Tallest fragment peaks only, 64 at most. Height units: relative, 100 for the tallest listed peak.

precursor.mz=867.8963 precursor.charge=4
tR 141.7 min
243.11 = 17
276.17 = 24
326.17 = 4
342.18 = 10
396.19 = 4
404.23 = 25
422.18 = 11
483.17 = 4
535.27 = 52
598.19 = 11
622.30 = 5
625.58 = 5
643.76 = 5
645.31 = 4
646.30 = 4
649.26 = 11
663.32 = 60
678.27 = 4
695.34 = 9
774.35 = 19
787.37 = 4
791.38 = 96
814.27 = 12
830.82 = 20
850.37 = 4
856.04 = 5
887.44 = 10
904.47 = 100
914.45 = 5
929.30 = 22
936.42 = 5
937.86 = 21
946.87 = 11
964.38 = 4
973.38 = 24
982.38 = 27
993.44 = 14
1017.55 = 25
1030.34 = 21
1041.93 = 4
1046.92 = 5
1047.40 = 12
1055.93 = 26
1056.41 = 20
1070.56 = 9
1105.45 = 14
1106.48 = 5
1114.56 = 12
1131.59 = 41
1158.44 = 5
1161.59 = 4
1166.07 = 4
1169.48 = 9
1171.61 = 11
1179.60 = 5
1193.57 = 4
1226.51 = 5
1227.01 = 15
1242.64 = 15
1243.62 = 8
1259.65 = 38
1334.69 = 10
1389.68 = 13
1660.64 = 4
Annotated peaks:
- 243.11: internal QN
- 276.17: y(2)
- 342.18: internal VQN
- 396.19: y(6)++
- 404.23: y(3)
- 483.17: b(4)
- 535.27: y(4)
- 598.19: b(5)
- 645.31: y(5)-H2O
- 646.30: y(5)-NH3
- 663.32: y(5)
- 774.35: y(6)-NH3
- 791.38: y(6)
- 814.27: b(7)
- 830.82: b(15)++
- 887.44: y(7)-NH3
- 904.47: y(7)
- 929.30: b(8)
- 937.86: b(17)-H2O++
- 946.87: b(17)++
- 973.38: b(18)-H2O++
- 982.38: b(18)++
- 1017.55: y(8)
- 1030.34: b(9)
- 1046.92: b(19)-H2O++
- 1047.40: b(19)-NH3++
- 1055.93: b(19)++
- 1105.45: b(20)++
- 1114.56: y(9)-NH3
- 1131.59: y(9)
- 1158.44: b(10)
- 1169.48: b(21)++
- 1226.51: b(22)++
- 1259.65: y(10)
- 1660.64: b(15)
Peptide call: [+42.0106]-MDGHDSEDTKQSTADMTAFVQNLLQQMQTR
Reliability: 99%
Other candidates: none
Modified residues: acetylation on the N-terminus; Chemical formula: C141H226N42O54S3; Cleavages seen: 19 of 29; Residues whose order the peaks leave open: M1-H4, S6-E7, Q11-D15, M16-T17, T29-R30

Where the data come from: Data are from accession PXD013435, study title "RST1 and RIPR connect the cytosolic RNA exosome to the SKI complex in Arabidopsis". Organism of origin: Arabidopsis thaliana. Co-immunoprecipitation proteomics in Arabidopsis flower buds to identify partners of the cytosolic RNA exosome. GFP-tagged RST1, RIPR, RRP41, RRP45B/CER7 and RRP45A were used as baits, compared with control IPs (wild type or free GFP with anti-GFP antibodies, and anti-HA IPs). Experimental condition: strain: Col-0; material: flower buds. The enzyme used for digestion was trypsin. Analysis was carried out on Q Exactive.